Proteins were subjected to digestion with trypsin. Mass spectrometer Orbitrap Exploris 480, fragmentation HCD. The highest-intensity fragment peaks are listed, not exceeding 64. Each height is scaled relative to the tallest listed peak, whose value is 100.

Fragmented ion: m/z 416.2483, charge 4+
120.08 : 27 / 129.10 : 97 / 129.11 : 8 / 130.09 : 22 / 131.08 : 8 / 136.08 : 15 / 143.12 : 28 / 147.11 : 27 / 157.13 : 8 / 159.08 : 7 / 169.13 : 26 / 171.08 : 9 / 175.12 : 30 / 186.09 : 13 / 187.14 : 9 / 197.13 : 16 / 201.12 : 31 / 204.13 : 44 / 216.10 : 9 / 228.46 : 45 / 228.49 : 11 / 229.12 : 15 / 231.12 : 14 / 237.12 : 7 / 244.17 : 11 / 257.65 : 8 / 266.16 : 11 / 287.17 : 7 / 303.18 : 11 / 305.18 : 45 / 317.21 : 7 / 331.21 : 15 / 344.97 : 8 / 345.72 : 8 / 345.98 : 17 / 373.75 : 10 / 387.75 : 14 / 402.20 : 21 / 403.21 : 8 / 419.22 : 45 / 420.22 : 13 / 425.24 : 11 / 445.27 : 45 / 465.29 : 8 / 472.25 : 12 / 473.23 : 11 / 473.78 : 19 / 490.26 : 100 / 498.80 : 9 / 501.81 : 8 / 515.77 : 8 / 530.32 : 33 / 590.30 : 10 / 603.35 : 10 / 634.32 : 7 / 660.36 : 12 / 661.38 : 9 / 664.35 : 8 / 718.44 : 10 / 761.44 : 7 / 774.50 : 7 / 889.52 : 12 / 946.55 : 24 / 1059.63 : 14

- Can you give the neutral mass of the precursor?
  1660.964 Da [(m/z − 1.00728) × 4].

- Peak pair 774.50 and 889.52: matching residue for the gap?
  They sit 115.02 apart, and that matches aspartate (D) (residue mass 115.03).

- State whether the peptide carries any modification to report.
  No modification to report.

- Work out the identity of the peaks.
  y1-H2O 129.10 | y1-NH3 130.09 | int. TG-CO 131.08 | y1 147.11 | int. TG 159.08 | int. PV-CO 169.13 | int. AN 186.09 | int. PV 197.13 | int. ID-CO 201.12 | y2 204.13 | int. NT 216.10 | int. ID 229.12 | y5-NH3++ 237.12 | b2 266.16 | y3-H2O 287.17 | y3 305.18 | b6++ 331.21 | b7++ 387.75 | y4-NH3 402.20 | y4 419.22 | int. PVID 425.24 | b8++ 445.27 | b4 465.29 | y5-H2O 472.25 | y5-NH3 473.23 | y5 490.26 | b9++ 501.81 | b10++ 530.32 | y6 603.35 | y7 660.36 | b7 774.50 | b8 889.52 | b10 1059.63

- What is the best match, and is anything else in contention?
  KHKAPVIDIGIANTGK
Reliability: confident

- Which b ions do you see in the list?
  b2, b4, b6, b7, b8, b9 and b10.

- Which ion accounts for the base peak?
  The ion observed at m/z 490.26 is y5. It represents the last 5 residues (ANTGK), charge 1+.

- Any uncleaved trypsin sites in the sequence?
  Uncut after K1 and K3; total 2.

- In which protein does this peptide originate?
  Transducin beta-like protein 2 (TBL2, Q9Y4P3), residues 186 to 201.